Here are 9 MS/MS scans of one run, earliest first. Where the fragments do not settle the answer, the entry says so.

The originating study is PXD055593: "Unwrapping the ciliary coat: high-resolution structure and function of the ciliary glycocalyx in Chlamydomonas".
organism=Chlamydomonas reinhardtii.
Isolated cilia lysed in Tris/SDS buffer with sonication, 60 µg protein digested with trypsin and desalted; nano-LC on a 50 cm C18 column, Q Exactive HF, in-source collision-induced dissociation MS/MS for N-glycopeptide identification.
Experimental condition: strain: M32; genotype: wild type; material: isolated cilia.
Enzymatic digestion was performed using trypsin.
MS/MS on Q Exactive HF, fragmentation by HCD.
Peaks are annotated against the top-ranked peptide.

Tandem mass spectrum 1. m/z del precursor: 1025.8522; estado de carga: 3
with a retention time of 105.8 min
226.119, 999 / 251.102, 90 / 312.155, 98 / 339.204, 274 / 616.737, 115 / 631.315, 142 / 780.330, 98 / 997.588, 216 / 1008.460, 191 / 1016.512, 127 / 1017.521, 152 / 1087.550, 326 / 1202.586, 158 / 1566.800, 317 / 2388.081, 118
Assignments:
mz,ion
339.204,int. PQL
631.315,b(13)-H2O++
1016.512,y(11)
1017.521,y(22)++
1087.550,y(12)
1202.586,y(13)
1566.800,y(17)
Proposed peptides:
1) FAPQLPSSAAATHSAAPAPVDAGSGAAAAEVQR with an M+1 precursor, 55%

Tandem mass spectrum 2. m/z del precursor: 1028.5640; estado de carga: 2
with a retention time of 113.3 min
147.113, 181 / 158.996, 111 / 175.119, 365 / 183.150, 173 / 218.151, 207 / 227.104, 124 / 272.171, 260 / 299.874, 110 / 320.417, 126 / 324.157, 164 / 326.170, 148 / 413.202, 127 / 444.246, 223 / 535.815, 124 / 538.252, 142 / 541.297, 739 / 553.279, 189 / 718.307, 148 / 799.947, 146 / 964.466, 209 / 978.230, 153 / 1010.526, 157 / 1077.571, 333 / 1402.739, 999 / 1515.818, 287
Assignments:
mz,ion
147.113,y(1)
218.151,y(2)
227.104,int. EP
324.157,int. PPE
326.170,int. PLD
444.246,y(4)
541.297,y(5)
1077.571,b(10)
1402.739,b(13)
1515.818,b(14)
Proposed peptides:
1) PPRPAVTQTEPLDLPPEAK, 90%
Formula: C92H150N24O29
Precursor mass error: +6.5 ppm
Bond coverage: 6 of 18
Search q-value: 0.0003
Termini: one end was not made by the enzyme
Residues the ladder does not order: P1-E10, P11-D13, P16-E17

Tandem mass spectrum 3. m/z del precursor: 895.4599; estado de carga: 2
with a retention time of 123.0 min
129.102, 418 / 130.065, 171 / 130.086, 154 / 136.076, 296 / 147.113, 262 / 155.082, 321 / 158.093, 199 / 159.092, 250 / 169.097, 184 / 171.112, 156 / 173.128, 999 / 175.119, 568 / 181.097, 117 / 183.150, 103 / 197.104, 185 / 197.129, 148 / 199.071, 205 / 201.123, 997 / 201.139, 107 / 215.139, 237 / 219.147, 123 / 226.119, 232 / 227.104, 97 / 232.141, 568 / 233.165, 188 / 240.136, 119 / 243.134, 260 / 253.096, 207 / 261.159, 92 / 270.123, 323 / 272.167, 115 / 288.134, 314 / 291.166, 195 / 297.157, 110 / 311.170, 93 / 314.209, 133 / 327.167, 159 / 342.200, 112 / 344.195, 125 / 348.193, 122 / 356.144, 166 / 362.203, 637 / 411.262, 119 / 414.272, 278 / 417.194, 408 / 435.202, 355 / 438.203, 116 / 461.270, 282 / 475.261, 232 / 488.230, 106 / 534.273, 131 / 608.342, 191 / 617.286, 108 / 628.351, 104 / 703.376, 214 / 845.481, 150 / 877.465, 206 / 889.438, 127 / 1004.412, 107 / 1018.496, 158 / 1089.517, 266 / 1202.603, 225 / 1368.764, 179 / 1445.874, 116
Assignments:
mz,ion
158.093,y(1)-NH3
175.119,y(1)
199.071,b(2)-H2O
232.141,y(2)
417.194,b(4)
475.261,y(4)
703.376,y(6)
889.438,y(8)
1089.517,y(10)
1202.603,y(11)
Proposed peptides:
1) ESVTGLLAEADLDKDGR with an M+1 precursor, 99%
Formula: C74H125N21O30
Bond coverage: 8 of 16
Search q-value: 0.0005
Residues the ladder does not order: E1-T4, G5-L6, A8-E9, A10-D11, L12-D13, K14-D15

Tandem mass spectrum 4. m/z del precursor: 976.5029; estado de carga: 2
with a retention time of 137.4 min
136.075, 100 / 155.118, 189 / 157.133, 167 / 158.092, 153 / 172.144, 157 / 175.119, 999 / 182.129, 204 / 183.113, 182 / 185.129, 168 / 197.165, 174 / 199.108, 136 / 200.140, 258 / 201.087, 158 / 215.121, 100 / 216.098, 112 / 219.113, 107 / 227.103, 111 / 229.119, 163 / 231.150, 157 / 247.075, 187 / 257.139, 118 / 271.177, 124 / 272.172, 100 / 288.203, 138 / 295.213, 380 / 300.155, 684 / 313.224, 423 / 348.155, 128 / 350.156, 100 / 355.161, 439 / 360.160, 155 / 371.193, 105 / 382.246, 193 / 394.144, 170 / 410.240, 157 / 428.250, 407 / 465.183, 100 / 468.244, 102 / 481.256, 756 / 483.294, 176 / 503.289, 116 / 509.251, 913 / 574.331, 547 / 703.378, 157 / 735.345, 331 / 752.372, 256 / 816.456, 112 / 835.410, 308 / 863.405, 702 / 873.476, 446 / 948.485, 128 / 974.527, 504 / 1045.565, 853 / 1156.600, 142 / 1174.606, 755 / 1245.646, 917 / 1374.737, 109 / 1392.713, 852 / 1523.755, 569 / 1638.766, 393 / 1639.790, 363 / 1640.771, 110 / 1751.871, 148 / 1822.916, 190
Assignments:
mz,ion
157.133,int. AL-CO
158.092,y(1)-NH3
172.144,a(2)
175.119,y(1)
182.129,b(2)-H2O
183.113,b(2)-NH3
185.129,int. AL
200.140,b(2)
201.087,int. AE
216.098,int. SQ
219.113,int. FA
229.119,int. LD
247.075,int. DM
271.177,y(2)-NH3
288.203,y(2)
295.213,b(3)-H2O
300.155,int. ALD
313.224,b(3)
348.155,int. FAE
350.156,int. MFA
360.160,int. LDM
371.193,int. GLEA
394.144,int. DMF
410.240,b(4)-H2O
428.250,b(4)
465.183,int. DMFA
503.289,y(4)
574.331,y(5)
703.378,y(6)
816.456,y(7)
873.476,y(8)
974.527,y(9)
1045.565,y(10)
1156.600,y(11)-H2O
1174.606,y(11)
1245.646,y(12)
1392.713,y(13)
1523.755,y(14)
1638.766,y(15)
1751.871,y(16)
1822.916,y(17)
Proposed peptides:
1) KALDMFAEATGLEASQLR with an M+1 precursor, 99%
Formula: C84H139N23O28S
Bond coverage: 16 of 17
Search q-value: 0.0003
Residues the ladder does not order: S15-Q16

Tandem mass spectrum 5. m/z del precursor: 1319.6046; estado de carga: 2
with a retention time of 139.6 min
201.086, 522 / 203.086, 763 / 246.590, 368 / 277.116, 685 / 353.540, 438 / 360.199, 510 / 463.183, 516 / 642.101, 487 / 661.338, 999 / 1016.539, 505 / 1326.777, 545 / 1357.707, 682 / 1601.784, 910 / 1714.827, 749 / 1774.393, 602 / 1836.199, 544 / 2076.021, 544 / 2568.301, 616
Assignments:
mz,ion
201.086,int. AE
203.086,b(2)
360.199,y(3)
463.183,int. DFEA
661.338,y(6)
1016.539,y(9)
1357.707,y(12)
1601.784,y(14)
1714.827,y(15)
Proposed peptides:
1) MAEEDFEALEDNQVQVQGMIANR with an M+1 precursor, 90%
Formula: C109H173N31O41S2
Bond coverage: 7 of 22
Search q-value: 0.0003
Residues the ladder does not order: M1-A2, E3-A8, E10-D11, N12-V14, Q15-Q17, G18-I20, A21-R23

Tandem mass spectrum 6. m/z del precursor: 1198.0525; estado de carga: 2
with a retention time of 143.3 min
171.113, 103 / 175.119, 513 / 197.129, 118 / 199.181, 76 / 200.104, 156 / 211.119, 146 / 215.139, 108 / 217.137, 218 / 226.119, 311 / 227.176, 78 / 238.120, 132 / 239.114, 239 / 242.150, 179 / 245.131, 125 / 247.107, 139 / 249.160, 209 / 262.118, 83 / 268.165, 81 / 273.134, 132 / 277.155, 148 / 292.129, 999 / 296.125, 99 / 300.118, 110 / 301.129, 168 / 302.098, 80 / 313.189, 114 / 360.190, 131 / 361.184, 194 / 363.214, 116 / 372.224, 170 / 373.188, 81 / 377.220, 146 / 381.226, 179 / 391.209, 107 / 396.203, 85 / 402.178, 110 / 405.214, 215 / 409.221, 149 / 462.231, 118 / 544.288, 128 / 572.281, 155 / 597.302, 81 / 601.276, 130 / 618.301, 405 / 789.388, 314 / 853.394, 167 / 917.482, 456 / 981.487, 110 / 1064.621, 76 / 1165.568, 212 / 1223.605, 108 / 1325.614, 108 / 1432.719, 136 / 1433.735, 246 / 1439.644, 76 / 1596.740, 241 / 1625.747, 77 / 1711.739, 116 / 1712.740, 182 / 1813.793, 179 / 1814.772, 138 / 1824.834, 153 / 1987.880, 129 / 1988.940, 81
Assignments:
mz,ion
175.119,y(1)
292.129,b(3)
302.098,int. DAD
361.184,y(3)
377.220,a(4)
405.214,b(4)
462.231,y(4)
789.388,y(7)-CH4SO
853.394,y(7)
917.482,y(8)-CH4SO
981.487,y(8)
1439.644,y(12)-CH4SO
1712.740,y(15)-CH4SO
1813.793,y(16)-CH4SO
Proposed peptides:
1) GAYLLTSDADEYDKPFM[+15.9949]TGER, 85%
Formula: C104H155N25O38S
Precursor mass error: +9.1 ppm
Bond coverage: 7 of 20
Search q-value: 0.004
Termini: one end was not made by the enzyme
Residues the ladder does not order: G1-Y3, L5-D13, P15-M17, G19-E20

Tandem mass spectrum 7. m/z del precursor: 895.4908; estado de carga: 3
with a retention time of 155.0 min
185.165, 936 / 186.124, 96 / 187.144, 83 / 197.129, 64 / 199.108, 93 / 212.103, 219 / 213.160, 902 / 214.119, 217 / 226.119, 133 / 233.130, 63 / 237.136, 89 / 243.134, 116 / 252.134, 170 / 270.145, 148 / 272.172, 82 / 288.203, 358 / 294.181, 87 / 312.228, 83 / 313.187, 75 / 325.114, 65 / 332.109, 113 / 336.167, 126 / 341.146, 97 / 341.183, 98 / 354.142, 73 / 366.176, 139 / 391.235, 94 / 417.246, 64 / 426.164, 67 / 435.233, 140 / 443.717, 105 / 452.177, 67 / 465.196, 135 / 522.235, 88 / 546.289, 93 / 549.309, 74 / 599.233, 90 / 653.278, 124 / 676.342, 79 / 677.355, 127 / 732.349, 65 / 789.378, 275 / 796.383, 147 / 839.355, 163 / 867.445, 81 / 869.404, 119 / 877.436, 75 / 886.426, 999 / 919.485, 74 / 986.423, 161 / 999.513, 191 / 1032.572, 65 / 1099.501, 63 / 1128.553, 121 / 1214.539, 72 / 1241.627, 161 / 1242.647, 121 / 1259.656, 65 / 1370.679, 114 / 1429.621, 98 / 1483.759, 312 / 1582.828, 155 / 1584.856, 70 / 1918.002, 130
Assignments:
mz,ion
185.165,a(2)
186.124,int. VN-CO
199.108,int. PT
212.103,int. NP
213.160,b(2)
214.119,int. VN
237.136,int. HV
243.134,int. LE
252.134,int. PAT-H2O
270.145,int. PAT
288.203,y(2)
312.228,b(3)
313.187,int. VVN
336.167,int. PTH
341.146,int. PGGE
341.183,int. PATA
417.246,y(3)
435.233,int. PTHV
443.717,y(8)++
546.289,y(4)
599.233,int. PGGEEE
732.349,y(6)
789.378,y(7)
869.404,y(8)-NH3
886.426,y(8)
999.513,y(9)
1128.553,y(10)
1241.627,y(11)
1370.679,y(12)
1483.759,y(13)
1582.828,y(14)
1918.002,y(17)
Proposed peptides:
1) LVVNPATAPTHVLELELPGGEEELR with an M+1 precursor, 95%
2) LVVN[+0.9840]PATAPTHVLELELPGGEEELR, 5%
Either deamidation, or the instrument picked a heavier isotope.
Formula: C119H195N31O39
Bond coverage: 15 of 24
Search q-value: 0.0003
Residues the ladder does not order: L1-V2, N4-A8, P9-H11, G20-E21, L24-R25

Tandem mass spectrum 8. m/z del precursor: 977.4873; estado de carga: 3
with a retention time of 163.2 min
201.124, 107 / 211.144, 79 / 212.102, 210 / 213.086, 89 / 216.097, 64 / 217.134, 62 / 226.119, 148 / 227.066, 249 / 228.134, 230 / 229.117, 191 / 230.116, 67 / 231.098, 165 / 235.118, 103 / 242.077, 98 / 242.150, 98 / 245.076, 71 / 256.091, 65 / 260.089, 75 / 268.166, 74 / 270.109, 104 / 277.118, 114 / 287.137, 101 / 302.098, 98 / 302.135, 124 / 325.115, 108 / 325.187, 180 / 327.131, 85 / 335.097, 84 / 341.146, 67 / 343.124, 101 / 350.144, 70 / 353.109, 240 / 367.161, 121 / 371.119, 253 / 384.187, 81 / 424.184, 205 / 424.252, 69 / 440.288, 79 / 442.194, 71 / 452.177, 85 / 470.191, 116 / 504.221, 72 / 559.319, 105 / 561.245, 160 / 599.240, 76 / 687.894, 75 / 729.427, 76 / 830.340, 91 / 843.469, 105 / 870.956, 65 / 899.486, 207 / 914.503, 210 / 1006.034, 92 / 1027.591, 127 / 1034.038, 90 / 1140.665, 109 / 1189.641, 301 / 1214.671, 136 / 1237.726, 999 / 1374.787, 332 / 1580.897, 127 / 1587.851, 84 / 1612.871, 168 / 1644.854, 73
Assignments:
mz,ion
212.102,int. GPG
227.066,b(2)-H2O
242.077,int. DGS-H2O
242.150,int. AVA
245.076,b(2)
260.089,int. DGS
270.109,int. GPD
287.137,y(2)-NH3
302.098,b(3)
327.131,int. GPDG
350.144,int. PDH
367.161,int. PDGP
371.119,b(4)-H2O
424.184,int. PDGPG
470.191,b(5)-H2O
504.221,int. PGPDH
559.319,y(5)
687.894,y(13)++
729.427,y(7)
843.469,y(8)
899.486,y(18)++
914.503,y(9)
1027.591,y(10)
1034.038,y(21)++
1140.665,y(11)
1237.726,y(12)
1374.787,y(13)
Proposed peptides:
1) EDGSVEFVGPDGPGPDHPLLANAVAALER with an M+1 precursor, 90%
Formula: C128H197N35O44
Bond coverage: 12 of 28
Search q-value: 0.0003
Residues the ladder does not order: E1-D2, S4-V8, G9-D11, G12-D16, A23-V24, A25-R29

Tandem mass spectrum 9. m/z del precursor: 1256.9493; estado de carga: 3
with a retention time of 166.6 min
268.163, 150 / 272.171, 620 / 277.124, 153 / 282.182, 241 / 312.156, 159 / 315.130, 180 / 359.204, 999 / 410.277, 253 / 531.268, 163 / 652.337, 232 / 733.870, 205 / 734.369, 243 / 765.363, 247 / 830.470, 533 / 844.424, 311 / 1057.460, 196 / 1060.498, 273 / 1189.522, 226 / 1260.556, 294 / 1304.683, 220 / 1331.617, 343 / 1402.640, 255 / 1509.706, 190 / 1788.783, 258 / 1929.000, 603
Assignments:
mz,ion
272.171,y(2)
282.182,int. PAL
315.130,int. ADQ
359.204,y(3)
410.277,b(4)
531.268,b(10)++
652.337,b(12)++
733.870,b(13)++
734.369,b(13)++ isotope
844.424,y(8)
1060.498,y(10)
1189.522,y(11)
1260.556,y(12)
1331.617,y(13)
1402.640,y(14)
Proposed peptides:
1) KPALPHDSNTLEYLESLAAADQAAAESEALGEDSPR with an M+2 precursor, 85%
Formula: C160H252N44O61
Bond coverage: 12 of 35
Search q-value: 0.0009
Residues the ladder does not order: K1-L4, P5-T10, L11-E12, L14-Q22, S27-E28, A29-D33, P35-R36